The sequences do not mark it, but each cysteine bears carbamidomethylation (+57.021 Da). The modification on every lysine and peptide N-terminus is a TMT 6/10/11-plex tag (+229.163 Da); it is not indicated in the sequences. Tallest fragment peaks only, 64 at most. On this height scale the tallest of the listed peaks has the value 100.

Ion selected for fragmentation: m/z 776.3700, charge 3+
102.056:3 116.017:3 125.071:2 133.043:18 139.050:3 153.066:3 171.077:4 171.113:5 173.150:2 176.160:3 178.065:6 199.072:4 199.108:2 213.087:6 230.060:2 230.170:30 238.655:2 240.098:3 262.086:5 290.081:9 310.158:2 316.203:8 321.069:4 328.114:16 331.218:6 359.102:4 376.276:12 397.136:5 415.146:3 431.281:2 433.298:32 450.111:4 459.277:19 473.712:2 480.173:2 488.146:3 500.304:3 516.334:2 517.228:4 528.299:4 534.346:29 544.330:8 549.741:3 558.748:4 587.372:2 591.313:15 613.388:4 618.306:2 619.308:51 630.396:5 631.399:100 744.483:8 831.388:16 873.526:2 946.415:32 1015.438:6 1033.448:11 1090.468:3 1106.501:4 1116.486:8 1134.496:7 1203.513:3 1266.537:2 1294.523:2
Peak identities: y1 at 376.276 | y2 at 433.298 | y3 at 534.346 | y4 at 631.399 | y4++ at 316.203 | y5 at 744.483 | y6 at 873.526 | b1 at 331.218 | b2 at 459.277 | b3 at 619.308 | b5 at 831.388 | b6 at 946.415 | b7 at 1033.448 | b8 at 1134.496 | b9 at 1294.523 | y3-H2O at 516.334 | y4-H2O at 613.388 | b7-H2O at 1015.438 | b8-H2O at 1116.486 | a2 at 431.281 | a3 at 591.313 | a8 at 1106.501 | a9 at 1266.537 | PT-CO internal at 171.113 | PT internal at 199.108 | PD internal at 213.087 | TC internal at 262.086 | CE internal at 290.081 | CC internal at 321.069 | PDD internal at 328.114 | PDDS internal at 415.146 | CCE internal at 450.111 | CPDD internal at 488.146 | imm. E at 102.056 | imm. C(cam) at 133.043 | whole tag at 230.170
Sequences that fit:
#1 TQCPDDSTCCELPTGK 0.90
Chemical formula: C88[13C]8H157N23[15N]2O35S3
Calculated mass: 2326.0645 Da
Precursor error: +10.2 ppm
Cleavages seen: 14 of 15
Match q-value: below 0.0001
From protein: Progranulin (Grn, P28798)
Observed mass: 2326.088 Da

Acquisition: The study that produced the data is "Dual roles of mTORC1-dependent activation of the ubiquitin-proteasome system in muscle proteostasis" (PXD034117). The sample originates from Mus musculus. Proteins were subjected to digestion with trypsin. Data acquired on Q Exactive HF.